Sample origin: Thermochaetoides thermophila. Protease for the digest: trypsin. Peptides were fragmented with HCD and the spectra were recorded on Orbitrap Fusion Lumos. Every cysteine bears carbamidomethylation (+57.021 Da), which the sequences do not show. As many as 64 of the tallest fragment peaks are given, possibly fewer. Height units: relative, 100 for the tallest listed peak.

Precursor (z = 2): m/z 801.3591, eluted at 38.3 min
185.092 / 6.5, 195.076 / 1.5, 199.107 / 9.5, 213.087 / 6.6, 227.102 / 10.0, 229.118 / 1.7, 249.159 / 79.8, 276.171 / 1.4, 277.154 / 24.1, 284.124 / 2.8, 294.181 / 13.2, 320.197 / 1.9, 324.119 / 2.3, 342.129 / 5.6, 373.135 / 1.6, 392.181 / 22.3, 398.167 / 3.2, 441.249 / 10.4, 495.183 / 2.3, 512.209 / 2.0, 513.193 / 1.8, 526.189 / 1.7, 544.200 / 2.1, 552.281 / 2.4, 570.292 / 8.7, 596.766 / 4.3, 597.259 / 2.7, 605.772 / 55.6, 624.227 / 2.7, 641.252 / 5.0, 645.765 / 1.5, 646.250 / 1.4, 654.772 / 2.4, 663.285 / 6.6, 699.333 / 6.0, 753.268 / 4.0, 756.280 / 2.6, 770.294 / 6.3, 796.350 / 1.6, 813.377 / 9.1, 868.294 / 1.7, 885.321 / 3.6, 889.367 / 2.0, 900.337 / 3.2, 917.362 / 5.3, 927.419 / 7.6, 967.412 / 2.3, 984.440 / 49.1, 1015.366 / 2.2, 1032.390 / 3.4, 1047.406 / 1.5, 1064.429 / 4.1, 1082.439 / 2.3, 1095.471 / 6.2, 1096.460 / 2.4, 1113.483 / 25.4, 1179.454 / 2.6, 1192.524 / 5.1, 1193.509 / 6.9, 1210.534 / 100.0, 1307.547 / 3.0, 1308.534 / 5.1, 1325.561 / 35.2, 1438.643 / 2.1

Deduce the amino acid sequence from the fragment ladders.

The 2+ precursor ion, m/z 801.3591, has neutral mass 1600.704 Da.

Beginning at water plus a proton (19.018), read the y ions from the C-terminus:
y2 294.181: +275.163 = tentatively F + K, order unknown
y3 441.249: +147.068 = F
y4 570.292: +129.043 = E
y5 699.333: +129.041 = E
y6 813.377: +114.044 = N
y7 927.419: +114.042 = N
y8 984.440: +57.021 = G
y9 1113.483: +129.043 = E
y10 1210.534: +97.051 = P
y11 1325.561: +115.027 = D
y12 1438.643: +113.082 = L/I
Spacing between the final y ion and MH+: 163.07 = Y

b ladder, read from the N-terminal end, beginning with a proton (1.007):
b2 277.154: +276.147 = tentatively L/I + Y, order unknown
b3 392.181: +115.027 = D
b 1308.534: +916.353 = an unresolved gap
Gap between the last b ion and the whole peptide (MH+, less water): 275.17 = tentatively F + K, order unknown

Together the steps give YLDPEGNNEEF<gap 275.163>, with each open stretch written as its mass. Leu and Ile weigh the same, so both are written L.

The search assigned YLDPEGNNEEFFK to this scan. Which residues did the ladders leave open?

FK accounts for the 275.163 gap (calc. 275.163).
Calculated mass 1600.705 Da; observed 1600.704 Da.

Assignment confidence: 0.99
What each peak is: 185.092 [DP-CO internal], 199.107 [PE-CO internal], 213.087 [DP internal], 227.102 [PE internal], 229.118 [LD internal], 249.159 [a2], 276.171 [y2-H2O], 277.154 [b2], 284.124 [PEG internal], 294.181 [y2], 324.119 [DPE-H2O internal], 342.129 [DPE internal], 373.135 [NEE internal], 392.181 [b3], 398.167 [PEGN internal], 441.249 [y3], 512.209 [PEGNN internal], 552.281 [y4-H2O], 570.292 [y4], 596.766 [y10-H2O++], 597.259 [y10-NH3++], 605.772 [y10++], 641.252 [PEGNNE internal], 654.772 [y11-NH3++], 663.285 [y11++], 699.333 [y5], 796.350 [y6-NH3], 813.377 [y6], 927.419 [y7], 967.412 [y8-NH3], 984.440 [y8], 1095.471 [y9-H2O], 1096.460 [y9-NH3], 1113.483 [y9], 1192.524 [y10-H2O], 1193.509 [y10-NH3], 1210.534 [y10], 1307.547 [y11-H2O], 1308.534 [b11], 1325.561 [y11], 1438.643 [y12]